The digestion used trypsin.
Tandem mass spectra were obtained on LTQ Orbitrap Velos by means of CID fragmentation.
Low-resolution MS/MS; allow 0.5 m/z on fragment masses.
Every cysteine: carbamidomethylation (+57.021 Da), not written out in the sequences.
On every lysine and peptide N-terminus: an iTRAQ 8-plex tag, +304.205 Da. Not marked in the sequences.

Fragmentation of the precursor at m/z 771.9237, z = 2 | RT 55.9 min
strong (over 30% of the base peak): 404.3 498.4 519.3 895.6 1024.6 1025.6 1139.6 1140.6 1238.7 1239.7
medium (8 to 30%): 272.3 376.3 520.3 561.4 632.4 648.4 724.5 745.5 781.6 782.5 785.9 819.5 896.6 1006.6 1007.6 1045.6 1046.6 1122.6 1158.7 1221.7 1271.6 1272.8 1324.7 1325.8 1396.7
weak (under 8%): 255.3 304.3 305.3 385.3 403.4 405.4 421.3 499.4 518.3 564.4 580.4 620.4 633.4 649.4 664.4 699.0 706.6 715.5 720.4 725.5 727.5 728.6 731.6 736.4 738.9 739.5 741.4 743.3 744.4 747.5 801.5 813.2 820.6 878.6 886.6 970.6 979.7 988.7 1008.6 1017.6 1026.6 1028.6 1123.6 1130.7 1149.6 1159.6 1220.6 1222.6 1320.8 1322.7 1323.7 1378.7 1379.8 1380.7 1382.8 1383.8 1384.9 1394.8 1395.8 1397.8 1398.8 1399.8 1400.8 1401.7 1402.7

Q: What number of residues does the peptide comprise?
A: It has 11 residues.

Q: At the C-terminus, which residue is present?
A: That is arginine (R).

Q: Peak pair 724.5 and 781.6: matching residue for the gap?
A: The spacing of 57.1 matches glycine (G), whose residue mass is 57.0.

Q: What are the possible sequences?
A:
#1 VDENGPELLPR 99%

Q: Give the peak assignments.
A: 272.3 -> y2, 385.3 -> y3, 498.4 -> y4, 724.5 -> y6, 781.6 -> y7, 895.6 -> y8, 1024.6 -> y9, 1139.6 -> y10, 404.3 -> b1, 519.3 -> b2, 648.4 -> b3, 819.5 -> b5, 1045.6 -> b7, 1158.7 -> b8, 1271.6 -> b9, 255.3 -> y2-NH3, 878.6 -> y8-NH3, 1006.6 -> y9-H2O, 1122.6 -> y10-NH3, 561.4 -> y10-H2O(2+), 744.4 -> b4-H2O, 745.5 -> b4-NH3, 801.5 -> b5-H2O, 1028.6 -> b7-NH3, 376.3 -> a1, 620.4 -> a3, 1017.6 -> a7, 1130.7 -> a8, 405.4 -> b1 isotope, 499.4 -> y4 isotope, 520.3 -> b2 isotope, 649.4 -> b3 isotope, 725.5 -> y6 isotope, 782.5 -> y7 isotope, 820.6 -> b5 isotope, 896.6 -> y8 isotope, 1007.6 -> y9-H2O isotope, 1025.6 -> y9 isotope, 1046.6 -> b7 isotope, 1123.6 -> y10-NH3 isotope, 1140.6 -> y10 isotope, 1159.6 -> b8 isotope, 1272.8 -> b9 isotope

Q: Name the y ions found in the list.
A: y2, y3, y4, y6, y7, y8, y9 and y10.

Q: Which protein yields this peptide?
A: Stalled ribosome sensor GCN1 (Gcn1, F1LRI5, Rattus norvegicus), residues 1027 to 1037; the same sequence is also encoded elsewhere (other genes: 1).

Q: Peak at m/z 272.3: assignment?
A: The peak at m/z 272.3 is assigned to y2, which represents the last 2 residues (PR), charge 1+.